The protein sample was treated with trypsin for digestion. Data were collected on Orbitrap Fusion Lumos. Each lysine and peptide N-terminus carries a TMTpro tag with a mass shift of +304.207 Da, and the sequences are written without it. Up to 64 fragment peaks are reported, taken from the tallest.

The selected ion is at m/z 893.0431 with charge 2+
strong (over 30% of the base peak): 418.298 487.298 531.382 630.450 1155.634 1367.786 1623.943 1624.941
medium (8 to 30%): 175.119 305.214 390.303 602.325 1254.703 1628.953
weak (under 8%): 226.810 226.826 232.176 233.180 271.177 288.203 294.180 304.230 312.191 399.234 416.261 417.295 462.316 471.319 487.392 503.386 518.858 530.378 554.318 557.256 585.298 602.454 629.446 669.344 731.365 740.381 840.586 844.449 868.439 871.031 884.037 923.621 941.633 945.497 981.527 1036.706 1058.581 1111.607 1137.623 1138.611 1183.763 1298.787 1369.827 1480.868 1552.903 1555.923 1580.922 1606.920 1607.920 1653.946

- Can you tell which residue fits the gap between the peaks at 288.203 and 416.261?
  The residue matching the gap of 128.058 is glutamine (Q), residue mass 128.059.

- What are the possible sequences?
  ILVPLTIEDAQIR - 99%

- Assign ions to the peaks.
  y1 at 175.119; y2-NH3 at 271.177; y2 at 288.203; int. PLT-H2O at 294.180; tag ion at 305.214; int. PLT at 312.191; a1 at 390.303; y3-NH3 at 399.234; y3 at 416.261; b1 at 418.298; y4 at 487.298; a2 at 503.386; b2 at 531.382; int. PLTIE at 554.318; y5-NH3 at 585.298; y5 at 602.325; a3 at 602.454; b3 at 630.450; int. PLTIED at 669.344; y6 at 731.365; b5 at 840.586; y7 at 844.449; precursor-H2O++ at 884.037; b6-H2O at 923.621; b6 at 941.633; y8 at 945.497; b7-H2O at 1036.706; y9 at 1058.581; y10-H2O at 1137.623; y10-NH3 at 1138.611; y10 at 1155.634; b8 at 1183.763; y11 at 1254.703; b9 at 1298.787; y12 at 1367.786; b10 at 1369.827; b11-NH3 at 1480.868

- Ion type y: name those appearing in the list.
  y1, y2, y3, y4, y5, y6, y7, y8, y9, y10, y11 and y12.

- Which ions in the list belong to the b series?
  b1, b2, b3, b5, b6, b8, b9 and b10.